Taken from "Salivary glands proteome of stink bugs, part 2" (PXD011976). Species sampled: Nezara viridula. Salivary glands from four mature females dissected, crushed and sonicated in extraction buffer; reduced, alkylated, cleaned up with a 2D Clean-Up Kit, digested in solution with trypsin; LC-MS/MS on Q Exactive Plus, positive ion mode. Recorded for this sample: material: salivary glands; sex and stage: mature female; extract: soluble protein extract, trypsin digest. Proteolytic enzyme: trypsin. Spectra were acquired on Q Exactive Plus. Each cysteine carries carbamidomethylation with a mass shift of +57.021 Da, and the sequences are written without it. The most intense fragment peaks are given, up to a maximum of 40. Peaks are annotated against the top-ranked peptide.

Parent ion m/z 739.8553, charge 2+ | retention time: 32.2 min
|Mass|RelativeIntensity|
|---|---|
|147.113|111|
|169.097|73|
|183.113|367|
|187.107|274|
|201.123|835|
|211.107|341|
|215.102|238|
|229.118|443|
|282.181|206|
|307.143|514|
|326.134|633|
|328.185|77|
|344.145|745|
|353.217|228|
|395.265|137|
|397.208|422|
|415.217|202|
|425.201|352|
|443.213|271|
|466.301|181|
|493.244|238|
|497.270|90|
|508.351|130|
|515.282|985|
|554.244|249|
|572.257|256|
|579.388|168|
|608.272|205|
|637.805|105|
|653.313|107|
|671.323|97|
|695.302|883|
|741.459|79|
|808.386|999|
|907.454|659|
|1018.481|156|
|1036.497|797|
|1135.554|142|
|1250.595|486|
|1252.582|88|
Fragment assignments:
- y1, 147.11
- int(SV-H2O), 169.10
- int(SV), 187.11
- a2, 201.12
- b2-H2O, 211.11
- int(VD), 215.10
- b2, 229.12
- y2, 307.14
- b3-H2O, 326.13
- int(VEV), 328.19
- b3, 344.15
- a4, 415.22
- b4-H2O, 425.20
- b4, 443.21
- y4, 493.24
- b5-H2O, 554.24
- b5, 572.26
- y5, 608.27
- b6-H2O, 653.31
- b6, 671.32
- y6, 695.30
- y7, 808.39
- y8, 907.45
- y9-H2O, 1018.48
- y9, 1036.50
- y11, 1250.60
ID: EVDVEVISN(+0.98)SVCK
Estimated confidence: 0.99
Calculated mass: 1477.6970 Da; Mass error: -0.7 ppm; Matched intensity: 75%; Cleavages seen: 10 of 12; Source protein: Peptidase S1 domain-containing protein (NEZAVI_LOCUS15962, A0A9P0HUC2); Protein positions: 179-191; Precursor neutral mass: 1477.696 Da